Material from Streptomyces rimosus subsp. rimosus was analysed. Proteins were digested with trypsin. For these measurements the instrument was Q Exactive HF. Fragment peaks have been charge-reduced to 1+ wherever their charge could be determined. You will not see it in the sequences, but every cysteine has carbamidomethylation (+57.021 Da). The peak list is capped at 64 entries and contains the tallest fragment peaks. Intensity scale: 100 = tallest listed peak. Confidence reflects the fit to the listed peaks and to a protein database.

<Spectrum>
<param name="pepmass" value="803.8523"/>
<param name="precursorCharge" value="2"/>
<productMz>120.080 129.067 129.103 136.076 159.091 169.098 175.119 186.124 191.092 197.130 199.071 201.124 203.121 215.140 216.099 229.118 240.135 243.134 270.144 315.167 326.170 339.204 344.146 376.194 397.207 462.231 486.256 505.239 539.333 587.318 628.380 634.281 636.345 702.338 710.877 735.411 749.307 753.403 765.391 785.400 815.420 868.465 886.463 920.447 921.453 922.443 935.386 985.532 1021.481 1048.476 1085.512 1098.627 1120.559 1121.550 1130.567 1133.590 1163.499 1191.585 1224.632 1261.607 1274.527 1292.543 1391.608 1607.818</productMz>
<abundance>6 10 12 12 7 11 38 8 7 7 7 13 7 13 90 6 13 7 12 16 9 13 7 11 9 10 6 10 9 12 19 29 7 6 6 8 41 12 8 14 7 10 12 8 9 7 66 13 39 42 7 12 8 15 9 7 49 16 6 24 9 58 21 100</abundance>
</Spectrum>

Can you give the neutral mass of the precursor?
1605.690 Da, where the mass equals 2 times (m/z − 1.00728).

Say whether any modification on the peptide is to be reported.
No reportable modification.

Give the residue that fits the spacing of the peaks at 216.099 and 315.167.
The gap comes to 99.068. The residue that fits is valine (V), residue mass 99.068.

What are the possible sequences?
#1 TNVEDLWDEESNR (0.99)

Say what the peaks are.
159.091: imm. W | 175.119: y1 | 199.071: b2-NH3 | 201.124: int VE-CO | 216.099: b2 | 229.118: int VE | 315.167: b3 | 344.146: int VED | 376.194: y3 | 505.239: y4 | 634.281: y5 | 749.307: y6 | 935.386: y7 | 1048.476: y8 | 1163.499: y9 | 1274.527: y10-H2O | 1292.543: y10 | 1391.608: y11

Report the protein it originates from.
DUF262 domain-containing protein (SRIMR7_12685, A0ABY3YZ59), residues 545 to 557.

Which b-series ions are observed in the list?
b2 and b3.